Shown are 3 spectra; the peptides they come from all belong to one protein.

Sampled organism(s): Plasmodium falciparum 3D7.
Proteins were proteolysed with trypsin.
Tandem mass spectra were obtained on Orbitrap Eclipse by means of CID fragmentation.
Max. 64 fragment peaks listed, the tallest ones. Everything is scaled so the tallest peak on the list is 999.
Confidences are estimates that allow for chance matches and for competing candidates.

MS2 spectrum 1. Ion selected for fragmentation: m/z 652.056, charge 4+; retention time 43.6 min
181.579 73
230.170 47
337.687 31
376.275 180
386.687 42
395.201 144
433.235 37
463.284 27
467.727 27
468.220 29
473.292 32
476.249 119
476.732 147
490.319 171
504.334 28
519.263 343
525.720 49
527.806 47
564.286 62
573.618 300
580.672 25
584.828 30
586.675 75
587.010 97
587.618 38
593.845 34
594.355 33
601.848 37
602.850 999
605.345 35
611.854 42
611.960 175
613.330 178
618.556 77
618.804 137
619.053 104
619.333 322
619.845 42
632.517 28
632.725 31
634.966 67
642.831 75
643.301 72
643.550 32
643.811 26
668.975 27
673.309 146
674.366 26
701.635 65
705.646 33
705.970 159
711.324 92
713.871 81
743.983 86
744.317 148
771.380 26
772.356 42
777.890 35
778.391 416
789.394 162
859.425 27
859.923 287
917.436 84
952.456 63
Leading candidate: [TMT6plex]-NSK[TMT6plex]HENEEEYDS[Phospho]DNK[TMT6plex]
Assignment confidence: confident
Peak identities: {"cleaved tag": 230.170, "y4-H3PO4²⁺": 337.687, "y1": 376.275, "y5-H3PO4²⁺": 395.201, "b7³⁺": 433.235, "b4²⁺": 463.284, "y2-NH3": 473.292, "b8³⁺": 476.249, "y6-H3PO4²⁺": 476.732, "y2": 490.319, "b9³⁺": 519.263, "y6²⁺": 525.720, "b5²⁺": 527.806, "b10³⁺": 573.618, "b6²⁺": 584.828, "y3": 605.345, "b11³⁺": 611.960, "y4-H3PO4": 674.366, "b13³⁺": 705.970, "b8²⁺": 713.871, "b14³⁺": 743.983, "b14³⁺ iso1": 744.317, "b9²⁺": 778.391, "y5-H3PO4": 789.394, "b10²⁺": 859.923, "b11²⁺": 917.436, "y6-H3PO4": 952.456}

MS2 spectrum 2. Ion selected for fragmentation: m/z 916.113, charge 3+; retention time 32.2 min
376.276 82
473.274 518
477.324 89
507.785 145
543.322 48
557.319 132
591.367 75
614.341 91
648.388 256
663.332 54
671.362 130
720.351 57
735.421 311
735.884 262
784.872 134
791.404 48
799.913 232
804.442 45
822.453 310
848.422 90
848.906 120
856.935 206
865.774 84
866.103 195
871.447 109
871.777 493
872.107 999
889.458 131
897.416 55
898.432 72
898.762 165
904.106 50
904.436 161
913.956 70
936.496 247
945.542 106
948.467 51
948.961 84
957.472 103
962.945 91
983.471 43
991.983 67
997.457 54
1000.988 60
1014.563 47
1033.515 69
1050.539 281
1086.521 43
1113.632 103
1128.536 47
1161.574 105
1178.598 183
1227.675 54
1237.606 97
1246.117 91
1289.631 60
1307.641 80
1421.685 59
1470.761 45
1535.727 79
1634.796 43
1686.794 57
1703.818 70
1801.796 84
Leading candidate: [TMT6plex]-K[TMT6plex]ENDS[Phospho]VNNEQNNSSGNTK[TMT6plex]
Assignment confidence: confident
Peak identities: {"y1": 376.276, "b4²⁺": 473.274, "y2": 477.324, "b5-H3PO4²⁺": 507.785, "b6-H3PO4²⁺": 557.319, "y3": 591.367, "b7-H3PO4²⁺": 614.341, "y4": 648.388, "b7²⁺": 663.332, "b8-H3PO4²⁺": 671.362, "b8²⁺": 720.351, "y5": 735.421, "b9-H3PO4²⁺": 735.884, "b9²⁺": 784.872, "b10-H3PO4²⁺": 799.913, "y6-H2O": 804.442, "y6": 822.453, "b10²⁺": 848.906, "b11-H3PO4²⁺": 856.935, "b11-NH3²⁺": 897.416, "b12-H3PO4²⁺": 913.956, "y7": 936.496, "b4": 945.542, "b13-H3PO4²⁺": 957.472, "b12²⁺": 962.945, "b13-H2O²⁺": 997.457, "b14-H3PO4²⁺": 1000.988, "b5-H3PO4": 1014.563, "y8-NH3": 1033.515, "y8": 1050.539, "b16-H3PO4²⁺": 1086.521, "b6-H3PO4": 1113.632, "y9-NH3": 1161.574, "y9": 1178.598, "b7-H3PO4": 1227.675, "y10-H2O": 1289.631, "y10": 1307.641, "y11": 1421.685, "b9-H3PO4": 1470.761, "y12": 1535.727, "y13": 1634.796, "y14-H3PO4": 1703.818, "y14": 1801.796}

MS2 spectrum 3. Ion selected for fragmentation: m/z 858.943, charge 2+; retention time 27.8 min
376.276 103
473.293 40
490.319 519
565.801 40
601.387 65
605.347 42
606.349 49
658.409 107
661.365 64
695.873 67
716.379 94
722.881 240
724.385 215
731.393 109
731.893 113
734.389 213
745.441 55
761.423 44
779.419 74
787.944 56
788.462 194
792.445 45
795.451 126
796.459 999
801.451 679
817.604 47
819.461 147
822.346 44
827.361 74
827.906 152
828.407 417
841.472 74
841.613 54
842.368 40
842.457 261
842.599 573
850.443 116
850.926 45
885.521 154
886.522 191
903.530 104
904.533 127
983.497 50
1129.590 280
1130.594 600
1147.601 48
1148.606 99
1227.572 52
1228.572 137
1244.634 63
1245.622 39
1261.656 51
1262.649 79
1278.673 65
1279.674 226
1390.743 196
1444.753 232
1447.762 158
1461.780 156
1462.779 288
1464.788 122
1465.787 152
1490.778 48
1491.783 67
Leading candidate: [TMT6plex]-S[Phospho]K[TMT6plex]NDEDNK[TMT6plex]
Assignment confidence: confident
Peak identities: {"y1": 376.276, "y2-NH3": 473.293, "y2": 490.319, "y3": 605.347, "y4-H2O": 716.379, "y4": 734.389, "b4-H3PO4": 885.521, "b4": 983.497, "b6-H3PO4": 1129.590, "b6": 1227.572}

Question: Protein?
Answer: Uncharacterized protein (PF3D7_0521000, Q8I3Q2).

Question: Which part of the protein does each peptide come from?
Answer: NSKHENEEEYDSDNK (40-54), SKNDEDNK (292-299), KENDSVNNEQNNSSGNTK (444-461).

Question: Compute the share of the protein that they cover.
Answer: covered=41; length=518 residues; coverage=8%